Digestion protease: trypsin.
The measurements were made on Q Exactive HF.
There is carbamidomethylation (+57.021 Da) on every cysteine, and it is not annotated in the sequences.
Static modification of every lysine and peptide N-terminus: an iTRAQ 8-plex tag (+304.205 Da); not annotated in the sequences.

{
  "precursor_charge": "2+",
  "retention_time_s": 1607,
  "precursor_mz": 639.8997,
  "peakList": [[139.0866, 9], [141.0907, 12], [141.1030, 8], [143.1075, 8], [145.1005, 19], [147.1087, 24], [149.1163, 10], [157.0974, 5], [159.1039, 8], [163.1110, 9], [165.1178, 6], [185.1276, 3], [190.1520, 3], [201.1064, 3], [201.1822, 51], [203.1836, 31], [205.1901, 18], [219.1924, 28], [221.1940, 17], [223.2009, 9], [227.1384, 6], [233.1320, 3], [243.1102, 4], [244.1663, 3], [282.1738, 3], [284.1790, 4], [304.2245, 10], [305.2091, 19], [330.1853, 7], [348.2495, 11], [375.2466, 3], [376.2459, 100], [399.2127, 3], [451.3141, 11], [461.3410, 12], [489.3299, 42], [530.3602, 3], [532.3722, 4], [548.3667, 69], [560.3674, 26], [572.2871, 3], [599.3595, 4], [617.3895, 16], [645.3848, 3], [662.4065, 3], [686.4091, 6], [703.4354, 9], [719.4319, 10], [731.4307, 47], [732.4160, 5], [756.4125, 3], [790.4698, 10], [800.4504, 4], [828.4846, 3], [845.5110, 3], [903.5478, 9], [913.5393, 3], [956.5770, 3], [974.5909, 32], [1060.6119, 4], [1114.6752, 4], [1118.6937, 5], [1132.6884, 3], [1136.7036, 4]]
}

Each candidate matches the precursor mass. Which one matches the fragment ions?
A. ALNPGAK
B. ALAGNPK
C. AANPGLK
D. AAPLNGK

B = ALAGNPK. Compare the matched b and y ions: 6 for A, 12 for B, 4 for C and 4 for D.

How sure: 99%
Assignments: {"b1": 376.2459, "y2": 548.3667, "b5": 731.4307, "b2": 489.3299, "b3": 560.3674, "tag ion": 305.2091, "b4": 617.3895, "a2": 461.3410, "y1": 451.3141, "a1": 348.2495, "y4": 719.4319, "y5": 790.4698, "a5": 703.4354, "y6": 903.5478, "a3": 532.3722, "y3": 662.4065, "b6": 828.4846, "y2-H2O": 530.3602, "y3-NH3": 645.3848, "LA internal": 185.1276}